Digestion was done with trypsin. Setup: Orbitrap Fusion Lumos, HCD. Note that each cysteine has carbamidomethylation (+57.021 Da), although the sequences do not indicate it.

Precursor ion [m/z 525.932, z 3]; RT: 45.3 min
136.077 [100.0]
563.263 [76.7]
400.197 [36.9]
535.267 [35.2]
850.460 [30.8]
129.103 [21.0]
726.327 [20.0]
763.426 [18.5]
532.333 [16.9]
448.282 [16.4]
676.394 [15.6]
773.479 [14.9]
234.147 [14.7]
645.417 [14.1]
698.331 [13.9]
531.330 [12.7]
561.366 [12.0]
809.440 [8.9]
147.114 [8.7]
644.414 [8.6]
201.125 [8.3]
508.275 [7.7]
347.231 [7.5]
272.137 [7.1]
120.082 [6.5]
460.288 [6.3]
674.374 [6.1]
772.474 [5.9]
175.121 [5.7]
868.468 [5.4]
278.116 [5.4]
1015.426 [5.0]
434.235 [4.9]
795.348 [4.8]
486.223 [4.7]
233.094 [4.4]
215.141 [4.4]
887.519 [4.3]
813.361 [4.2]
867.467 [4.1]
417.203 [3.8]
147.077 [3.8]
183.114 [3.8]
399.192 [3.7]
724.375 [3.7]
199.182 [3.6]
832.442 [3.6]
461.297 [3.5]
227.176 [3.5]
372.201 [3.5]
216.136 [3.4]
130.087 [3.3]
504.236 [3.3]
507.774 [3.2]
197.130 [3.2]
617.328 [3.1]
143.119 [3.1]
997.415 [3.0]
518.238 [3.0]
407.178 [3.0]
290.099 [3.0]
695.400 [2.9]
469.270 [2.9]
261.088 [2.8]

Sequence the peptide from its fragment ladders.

Converting the precursor at m/z 525.932 (3+) to neutral mass gives 1574.774 Da.

Stepping through the y ions from the C-terminus, beginning from water plus a proton (19.018):
y1 147.114: +128.096 = K
y2 234.147: +87.033 = S
y3 347.231: +113.084 = L/I
y4 448.282: +101.051 = T
y5 561.366: +113.084 = L/I
y6 676.394: +115.028 = D
y7 763.426: +87.032 = S
y8 850.460: +87.034 = S
From the last y ion to the intact peptide (MH+): 725.32 = unidentified residues

From the N-terminus, the b series, with one proton (1.007) as its origin:
b2 272.137: +271.130 = a mass that would fit D + R
b3 400.197: +128.060 = Q
b4 563.263: +163.066 = Y
b5 726.327: +163.064 = Y
b6 813.361: +87.034 = S
b8 1015.426: +202.065 = a mass that would fit A + M, or D + S

Sequence with mass gaps: [271.130]QYYSSDLTLSK. L = Leu or Ile.

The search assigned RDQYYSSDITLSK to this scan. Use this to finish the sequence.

RD weighs 271.128, for the gap of 271.130.
Its calculated mass is 1574.758 Da, and the precursor gives 1574.774.

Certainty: 99%
Assignments: 136.077 immonium Y, 563.263 b(4), 400.197 b(3), 535.267 a(4), 850.460 y(8), 129.103 y(1)-H2O, 726.327 b(5), 763.426 y(7), 448.282 y(4), 676.394 y(6), 234.147 y(2), 698.331 a(5), 561.366 y(5), 147.114 y(1), 201.125 internal LS, 347.231 y(3), 272.137 b(2), 1015.426 b(8), 795.348 b(6)-H2O, 215.141 internal IT, 813.361 b(6), 417.203 internal SDIT, 183.114 internal LS-H2O, 832.442 y(8)-H2O, 372.201 a(3), 216.136 y(2)-H2O, 130.087 y(1)-NH3, 197.130 internal IT-H2O, 997.415 b(8)-H2O, 290.099 internal SSD